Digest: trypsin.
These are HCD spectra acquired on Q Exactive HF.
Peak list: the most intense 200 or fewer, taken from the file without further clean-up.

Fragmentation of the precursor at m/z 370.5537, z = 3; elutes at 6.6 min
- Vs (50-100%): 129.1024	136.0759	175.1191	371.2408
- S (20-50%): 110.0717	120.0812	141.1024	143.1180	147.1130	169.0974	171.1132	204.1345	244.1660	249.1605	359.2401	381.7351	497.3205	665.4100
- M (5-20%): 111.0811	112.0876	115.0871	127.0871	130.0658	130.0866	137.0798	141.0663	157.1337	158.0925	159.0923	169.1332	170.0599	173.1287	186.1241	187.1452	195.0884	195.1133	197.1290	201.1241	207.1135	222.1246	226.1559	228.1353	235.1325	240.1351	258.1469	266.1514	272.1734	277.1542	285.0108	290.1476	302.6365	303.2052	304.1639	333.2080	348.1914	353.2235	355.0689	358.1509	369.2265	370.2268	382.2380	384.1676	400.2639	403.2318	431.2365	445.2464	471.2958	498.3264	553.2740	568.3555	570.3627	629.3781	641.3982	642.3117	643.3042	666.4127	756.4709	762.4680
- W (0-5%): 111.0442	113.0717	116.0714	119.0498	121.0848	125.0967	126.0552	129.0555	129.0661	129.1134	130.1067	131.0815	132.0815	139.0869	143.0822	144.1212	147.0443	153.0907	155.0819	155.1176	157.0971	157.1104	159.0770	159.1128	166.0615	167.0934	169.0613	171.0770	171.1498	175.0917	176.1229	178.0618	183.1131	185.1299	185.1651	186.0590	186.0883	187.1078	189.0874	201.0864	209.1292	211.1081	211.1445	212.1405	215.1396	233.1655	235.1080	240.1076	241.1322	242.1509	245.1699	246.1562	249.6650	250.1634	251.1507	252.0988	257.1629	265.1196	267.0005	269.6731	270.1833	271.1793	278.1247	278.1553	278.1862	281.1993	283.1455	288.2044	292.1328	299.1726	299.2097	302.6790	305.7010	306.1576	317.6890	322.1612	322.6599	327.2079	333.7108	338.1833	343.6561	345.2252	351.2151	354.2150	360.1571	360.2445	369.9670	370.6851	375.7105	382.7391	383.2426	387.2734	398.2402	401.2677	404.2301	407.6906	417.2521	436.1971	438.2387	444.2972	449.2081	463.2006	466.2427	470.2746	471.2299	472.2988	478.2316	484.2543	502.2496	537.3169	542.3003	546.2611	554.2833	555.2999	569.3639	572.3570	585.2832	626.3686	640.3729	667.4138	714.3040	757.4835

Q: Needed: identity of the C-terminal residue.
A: Lysine, K.

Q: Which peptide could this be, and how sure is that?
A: LYAPPAPPRK
Estimated confidence: very strong

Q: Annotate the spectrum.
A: 112.0876 (imm R-NH3) | 129.1024 (y1-H2O) | 129.1134 (imm R) | 130.0866 (y1-NH3) | 136.0759 (imm Y) | 137.0798 (imm Y iso1) | 147.1130 (y1) | 249.1605 (y4++) | 249.6650 (y4++ iso1) | 266.1514 (APP internal) | 277.1542 (b2) | 278.1553 (b2 iso1) | 333.2080 (y6++) | 333.7108 (y6++ iso1) | 348.1914 (b3) | 351.2151 (PPR internal) | 381.7351 (y7++) | 382.2380 (y7++ iso1) | 382.7391 (y7++ iso2) | 400.2639 (y3) | 401.2677 (y3 iso1) | 417.2521 (y8++) | 445.2464 (b4) | 497.3205 (y4) | 498.3264 (y4 iso1) | 542.3003 (b5) | 568.3555 (y5) | 569.3639 (y5 iso1) | 665.4100 (y6) | 666.4127 (y6 iso1) | 667.4138 (y6 iso2) | 762.4680 (y7)

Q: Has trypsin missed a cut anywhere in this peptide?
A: The count is 1, after R9.

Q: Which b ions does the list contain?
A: b2, b3, b4 and b5.